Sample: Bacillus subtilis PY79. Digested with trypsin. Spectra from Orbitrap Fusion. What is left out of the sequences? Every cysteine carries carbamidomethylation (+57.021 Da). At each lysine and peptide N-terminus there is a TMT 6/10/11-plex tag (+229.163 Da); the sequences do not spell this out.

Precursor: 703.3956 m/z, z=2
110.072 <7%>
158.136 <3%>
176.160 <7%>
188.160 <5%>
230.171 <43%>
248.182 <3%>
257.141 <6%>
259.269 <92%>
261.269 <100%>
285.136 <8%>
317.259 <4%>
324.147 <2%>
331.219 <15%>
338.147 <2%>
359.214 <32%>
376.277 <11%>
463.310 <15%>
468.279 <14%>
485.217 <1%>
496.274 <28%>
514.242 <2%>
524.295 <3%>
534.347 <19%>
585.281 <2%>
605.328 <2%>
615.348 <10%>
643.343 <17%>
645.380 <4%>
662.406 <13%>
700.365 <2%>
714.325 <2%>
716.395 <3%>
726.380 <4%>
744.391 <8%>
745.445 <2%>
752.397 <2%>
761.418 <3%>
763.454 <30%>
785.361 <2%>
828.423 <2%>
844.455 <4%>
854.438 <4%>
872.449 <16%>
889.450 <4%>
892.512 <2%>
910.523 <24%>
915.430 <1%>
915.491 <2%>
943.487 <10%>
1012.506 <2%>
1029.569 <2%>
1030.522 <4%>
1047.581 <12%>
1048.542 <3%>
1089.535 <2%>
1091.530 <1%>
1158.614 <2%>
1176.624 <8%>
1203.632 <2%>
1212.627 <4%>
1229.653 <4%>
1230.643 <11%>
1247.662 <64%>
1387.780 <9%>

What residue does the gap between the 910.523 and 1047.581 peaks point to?
Gap 137.058: histidine (H), residue mass 137.059.

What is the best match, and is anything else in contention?
EHFTQASK, firm

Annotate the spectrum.
cleaved tag	230.171
b1	359.214
y5	763.454
b2	496.274
y6	910.523
y3	534.347
b3	643.343
b5	872.449
y2	463.310
a1	331.219
a2	468.279
y4	662.406
y7	1047.581
y1	376.277
a3	615.348
b6	943.487
int HF	285.136
b4	744.391
Imm-H	110.072
int HF-CO	257.141
a5	844.455
y4-NH3	645.380
b7	1030.522
b4-H2O	726.380
b5-H2O	854.438
a4	716.395
y7++	524.295
y6-H2O	892.512
a6	915.491
y5-H2O	745.445
y7-H2O	1029.569
int HFTQ	514.242
b7-H2O	1012.506

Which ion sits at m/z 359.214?
At m/z 359.214 the ion is b1, which denotes the first residue (E), charge 1+.

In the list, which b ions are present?
b1, b2, b3, b4, b5, b6 and b7.

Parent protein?
Probable superoxide dismutase [Fe] (sodF, O35023), residues 187 to 194.